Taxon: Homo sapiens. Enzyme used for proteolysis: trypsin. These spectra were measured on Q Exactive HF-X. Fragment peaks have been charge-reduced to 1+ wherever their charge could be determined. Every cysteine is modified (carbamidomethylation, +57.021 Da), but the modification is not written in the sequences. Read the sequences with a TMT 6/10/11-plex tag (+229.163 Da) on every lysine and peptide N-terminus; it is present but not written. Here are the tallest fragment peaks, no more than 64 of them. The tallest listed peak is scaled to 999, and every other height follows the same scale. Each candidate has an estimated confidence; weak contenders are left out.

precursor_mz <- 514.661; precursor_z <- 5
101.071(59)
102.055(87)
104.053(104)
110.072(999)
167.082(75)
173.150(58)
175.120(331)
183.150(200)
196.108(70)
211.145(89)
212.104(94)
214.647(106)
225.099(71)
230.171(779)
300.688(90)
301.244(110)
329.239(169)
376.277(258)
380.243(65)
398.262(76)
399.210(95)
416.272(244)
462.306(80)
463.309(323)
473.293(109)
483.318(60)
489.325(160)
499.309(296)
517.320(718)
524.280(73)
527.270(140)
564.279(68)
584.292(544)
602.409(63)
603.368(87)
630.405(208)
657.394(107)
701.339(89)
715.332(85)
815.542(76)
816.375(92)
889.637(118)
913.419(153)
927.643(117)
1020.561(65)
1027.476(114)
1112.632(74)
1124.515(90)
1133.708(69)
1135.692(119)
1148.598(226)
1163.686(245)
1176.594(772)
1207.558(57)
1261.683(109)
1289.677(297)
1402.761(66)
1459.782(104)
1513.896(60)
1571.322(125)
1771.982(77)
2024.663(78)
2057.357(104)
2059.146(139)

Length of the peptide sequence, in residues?
Its length is 22 residues.

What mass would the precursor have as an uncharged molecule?
The m/z less the proton mass (1.00728), all multiplied by 5, is 2568.269 Da.

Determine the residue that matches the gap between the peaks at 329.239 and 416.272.
The difference is 87.033, which corresponds to serine (S), residue mass 87.032.

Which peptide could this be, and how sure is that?
  VSTLPLESHHPDPNTMGGASHR	98%

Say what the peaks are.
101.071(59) ?
102.055(87) imm. E
104.053(104) imm. M
110.072(999) imm. H
167.082(75) ?
173.150(58) ?
175.120(331) y1
183.150(200) LP-28 internal
196.108(70) ?
211.145(89) LP internal
212.104(94) PN internal
214.647(106) ?
225.099(71) SH internal
230.171(779) cleaved tag
300.688(90) ?
301.244(110) a1
329.239(169) b1
376.277(258) ?
380.243(65) ?
398.262(76) b2-18
399.210(95) y3
416.272(244) b2
462.306(80) ?
463.309(323) ?
473.293(109) ?
483.318(60) ?
489.325(160) a3
499.309(296) b3-18
517.320(718) b3
524.280(73) ?
527.270(140) y5
564.279(68) PLESH internal
584.292(544) y6
602.409(63) a4
603.368(87) ?
630.405(208) b4
657.394(107) ?
701.339(89) PLESHH internal
715.332(85) y7
815.542(76) ?
816.375(92) y8
889.637(118) ?
913.419(153) ?
927.643(117) ?
1020.561(65) ?
1027.476(114) y10
1112.632(74) ?
1124.515(90) ?
1133.708(69) ?
1135.692(119) ?
1148.598(226) ?
1163.686(245) ?
1176.594(772) ?
1207.558(57) ?
1261.683(109) ?
1289.677(297) ?
1402.761(66) ?
1459.782(104) ?
1513.896(60) ?
1571.322(125) ?
1771.982(77) ?
2024.663(78) ?
2057.357(104) ?
2059.146(139) ?

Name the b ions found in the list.
b1, b2, b3 and b4.

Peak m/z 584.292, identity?
m/z 584.292, ion y6, the last 6 residues (GGASHR), charge 1+.

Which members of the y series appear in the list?
y1, y3, y5, y6, y7, y8 and y10.

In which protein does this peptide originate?
Microtubule-associated serine/threonine-protein kinase 4 (MAST4, O15021), residues 2526 to 2547.